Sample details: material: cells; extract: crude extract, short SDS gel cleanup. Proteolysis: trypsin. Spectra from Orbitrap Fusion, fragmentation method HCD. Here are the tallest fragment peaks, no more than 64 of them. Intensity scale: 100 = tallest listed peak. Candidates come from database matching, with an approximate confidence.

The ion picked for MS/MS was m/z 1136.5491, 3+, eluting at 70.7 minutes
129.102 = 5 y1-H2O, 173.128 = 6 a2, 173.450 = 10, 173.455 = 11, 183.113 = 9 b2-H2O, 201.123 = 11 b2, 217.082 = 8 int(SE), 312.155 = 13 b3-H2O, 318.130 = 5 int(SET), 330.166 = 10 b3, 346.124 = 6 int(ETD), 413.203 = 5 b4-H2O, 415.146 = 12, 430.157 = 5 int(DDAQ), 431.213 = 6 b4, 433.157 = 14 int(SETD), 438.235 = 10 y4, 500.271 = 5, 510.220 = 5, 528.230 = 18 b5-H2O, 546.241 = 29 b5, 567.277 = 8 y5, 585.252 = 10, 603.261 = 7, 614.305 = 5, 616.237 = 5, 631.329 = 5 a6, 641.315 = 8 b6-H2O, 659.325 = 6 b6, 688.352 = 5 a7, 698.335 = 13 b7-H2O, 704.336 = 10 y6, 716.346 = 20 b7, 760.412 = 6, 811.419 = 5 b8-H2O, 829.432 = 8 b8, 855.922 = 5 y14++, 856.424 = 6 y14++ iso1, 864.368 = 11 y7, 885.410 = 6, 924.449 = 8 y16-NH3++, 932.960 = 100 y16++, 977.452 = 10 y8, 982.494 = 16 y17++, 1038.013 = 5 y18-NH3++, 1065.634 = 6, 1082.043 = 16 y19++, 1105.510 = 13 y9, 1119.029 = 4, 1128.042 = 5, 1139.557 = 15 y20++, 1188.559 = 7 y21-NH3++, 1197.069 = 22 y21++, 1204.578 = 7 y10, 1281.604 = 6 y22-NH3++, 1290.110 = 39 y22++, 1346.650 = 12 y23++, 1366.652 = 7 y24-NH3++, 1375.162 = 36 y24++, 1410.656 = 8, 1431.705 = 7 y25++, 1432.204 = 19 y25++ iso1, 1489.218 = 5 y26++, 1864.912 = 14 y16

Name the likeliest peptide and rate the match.
1. ISETDLGLWDDAQVPGHQQLVQLC(cam)HEYGAK | 0.99

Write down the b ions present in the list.
b2, b3, b4, b5, b6, b7 and b8.

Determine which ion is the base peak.
The m/z 932.960 peak is y16++, meaning the last 16 residues (PGHQQLVQLCHEYGAK), charge 2+.

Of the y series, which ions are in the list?
y4, y5, y6, y7, y8, y9, y10, y14, y16, y17, y19, y20, y21, y22, y23, y24, y25 and y26.

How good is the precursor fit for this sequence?
Theoretical m/z = 1136.5490, thus error = +0.1 ppm.